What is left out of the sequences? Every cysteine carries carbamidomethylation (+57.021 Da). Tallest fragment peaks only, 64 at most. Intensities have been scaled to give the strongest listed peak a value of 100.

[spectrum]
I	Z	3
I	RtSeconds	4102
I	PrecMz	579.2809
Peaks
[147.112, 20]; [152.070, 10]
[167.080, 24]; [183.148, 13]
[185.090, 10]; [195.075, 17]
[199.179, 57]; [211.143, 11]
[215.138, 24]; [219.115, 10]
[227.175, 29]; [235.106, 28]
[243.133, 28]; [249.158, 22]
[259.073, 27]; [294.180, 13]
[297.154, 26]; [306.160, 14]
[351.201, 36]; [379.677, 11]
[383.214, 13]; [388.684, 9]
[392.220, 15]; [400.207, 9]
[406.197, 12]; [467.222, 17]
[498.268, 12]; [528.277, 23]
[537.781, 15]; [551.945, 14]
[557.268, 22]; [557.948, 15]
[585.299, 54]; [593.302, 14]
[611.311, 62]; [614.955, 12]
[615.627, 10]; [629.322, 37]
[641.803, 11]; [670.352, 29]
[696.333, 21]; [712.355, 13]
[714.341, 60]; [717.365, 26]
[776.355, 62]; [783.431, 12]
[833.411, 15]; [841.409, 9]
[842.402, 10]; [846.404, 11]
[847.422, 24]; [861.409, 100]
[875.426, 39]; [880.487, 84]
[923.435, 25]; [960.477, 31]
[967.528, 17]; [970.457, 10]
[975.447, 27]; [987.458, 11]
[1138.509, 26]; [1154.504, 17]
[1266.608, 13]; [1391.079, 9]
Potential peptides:
* ERELTM[Oxidation]VFESFGFK [near certain]
Mods: oxidation on M6
Elemental formula: C79H118N18O24S
Monoisotopic mass: 1734.8287 Da
Share of listed intensity explained: 47%
Bond coverage: 10 of 13
Measured neutral mass: 1734.821 Da
Order not shown by the fragments: E1-L4
Interpreted peaks: y7 at 861.409, b6 at 776.355, b5-H2O at 611.311, y6 at 714.341, y5 at 585.299, b7 at 875.426, b5 at 629.322, y3 at 351.201, y8 at 960.477, internal SF at 235.106, internal EL at 243.133, internal LT at 215.138, b4 at 528.277, y6-H2O at 696.333, y1 at 147.112, prec-CH4SO(3+) at 557.948, b5-H2O(2+) at 306.160, y2 at 294.180, b6-CH4SO at 712.355, y4 at 498.268, b6-H2O(2+) at 379.677, b6(2+) at 388.684

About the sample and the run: The protein sample was treated with trypsin for digestion. Setup: Orbitrap Fusion Lumos, HCD.